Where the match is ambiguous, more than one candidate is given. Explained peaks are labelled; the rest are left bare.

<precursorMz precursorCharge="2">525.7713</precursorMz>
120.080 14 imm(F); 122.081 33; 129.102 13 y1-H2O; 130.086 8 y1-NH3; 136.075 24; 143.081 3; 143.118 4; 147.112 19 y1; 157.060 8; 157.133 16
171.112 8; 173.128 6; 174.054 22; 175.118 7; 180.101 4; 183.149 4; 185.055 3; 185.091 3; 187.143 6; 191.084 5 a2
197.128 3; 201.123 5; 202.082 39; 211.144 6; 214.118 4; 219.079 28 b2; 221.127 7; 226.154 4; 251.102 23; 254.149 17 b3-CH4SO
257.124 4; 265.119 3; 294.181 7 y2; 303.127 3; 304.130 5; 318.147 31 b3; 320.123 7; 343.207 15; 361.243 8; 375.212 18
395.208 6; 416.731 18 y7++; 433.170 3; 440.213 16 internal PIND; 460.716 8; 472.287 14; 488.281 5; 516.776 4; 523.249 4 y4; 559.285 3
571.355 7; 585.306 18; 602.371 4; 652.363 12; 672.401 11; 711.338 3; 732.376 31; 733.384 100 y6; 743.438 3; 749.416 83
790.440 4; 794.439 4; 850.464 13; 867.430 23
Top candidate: M(+15.99)AVPINDFK 85%
Mods: oxidation on M1
Molecular formula: C47H75N11O14S
Calculated mass: 1049.5216 Da
Precursor error: +6.2 ppm
Cleavages seen: 5 of 8
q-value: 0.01
Observed mass: 1049.528 Da
Stretches of unproven order: M1-A2, P4-I5, N6-D7

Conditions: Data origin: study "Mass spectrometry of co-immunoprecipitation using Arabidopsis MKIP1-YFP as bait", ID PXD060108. Species of origin: Arabidopsis thaliana. Experimental condition: strain: Col-0; extract: anti-YFP co-immunoprecipitate. Digestion of the proteins employed trypsin. Analysis was carried out on Q Exactive. Fragment peaks have been charge-reduced to 1+ wherever their charge could be determined.